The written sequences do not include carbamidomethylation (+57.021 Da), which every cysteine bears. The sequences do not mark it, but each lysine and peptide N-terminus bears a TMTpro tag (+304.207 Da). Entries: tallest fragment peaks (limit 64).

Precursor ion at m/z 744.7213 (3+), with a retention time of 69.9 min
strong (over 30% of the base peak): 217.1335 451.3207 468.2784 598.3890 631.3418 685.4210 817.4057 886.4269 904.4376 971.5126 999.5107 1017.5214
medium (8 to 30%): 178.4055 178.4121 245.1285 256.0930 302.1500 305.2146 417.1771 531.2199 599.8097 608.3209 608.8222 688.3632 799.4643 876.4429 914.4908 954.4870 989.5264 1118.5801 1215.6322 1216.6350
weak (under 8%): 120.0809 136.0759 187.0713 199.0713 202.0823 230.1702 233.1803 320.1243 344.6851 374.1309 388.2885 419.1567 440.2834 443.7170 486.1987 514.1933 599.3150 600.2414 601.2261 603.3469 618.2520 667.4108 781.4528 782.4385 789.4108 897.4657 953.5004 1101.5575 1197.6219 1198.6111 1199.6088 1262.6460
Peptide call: YYGESLPFGDNSFK (99%)
Mass error: +1.1 ppm
Explained intensity: 91%
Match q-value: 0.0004
Source protein: Lysosomal Pro-X carboxypeptidase (PRCP, P42785)
Residues: 124-137
Observed mass: 2231.142 Da
Residues whose order the peaks leave open: none
Assignments:
- immonium F, 120.0809
- immonium Y, 136.0759
- internal-GE, 187.0713
- internal-NS, 202.0823
- internal-PF-CO, 217.1335
- internal-PF, 245.1285
- internal-PFG, 302.1500
- intact tag, 305.2146
- internal-FGD, 320.1243
- internal-GDNS, 374.1309
- internal-PFGD, 417.1771
- a1, 440.2834
- y1, 451.3207
- b1, 468.2784
- internal-PFGDN, 531.2199
- y2, 598.3890
- y8-H2O 2+, 599.3150
- y8-NH3 2+, 599.8097
- a2, 603.3469
- y8 2+, 608.3209
- y8 2+ 13C, 608.8222
- internal-PFGDNS, 618.2520
- b2, 631.3418
- y3-H2O, 667.4108
- y3, 685.4210
- b3, 688.3632
- y4-H2O, 781.4528
- y4-NH3, 782.4385
- a4, 789.4108
- y4, 799.4643
- b4, 817.4057
- a5, 876.4429
- b5-H2O, 886.4269
- y5-NH3, 897.4657
- b5, 904.4376
- y5, 914.4908
- y6-H2O, 953.5004
- y6-NH3, 954.4870
- y6, 971.5126
- a6, 989.5264
- b6-H2O, 999.5107
- b6, 1017.5214
- y7-NH3, 1101.5575
- y7, 1118.5801
- y8-H2O, 1197.6219
- y8-NH3, 1198.6111
- y8-NH3 13C, 1199.6088
- y8, 1215.6322
- y8 13C, 1216.6350

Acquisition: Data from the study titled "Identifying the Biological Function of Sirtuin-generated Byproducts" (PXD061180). The biological material was derived from Homo sapiens. Recorded for this sample: strain: HCT116; material: cell lysate; extract: soluble fraction after 48-58 °C heat gradient; multiplexed treatments: water control, O-acetyl-ADP-ribose, ADP-ribose, nicotinamide, NAD, AMP (1 mM each). Proteolytic enzyme: trypsin. MS instrument: Orbitrap Fusion Lumos | fragmentation: HCD.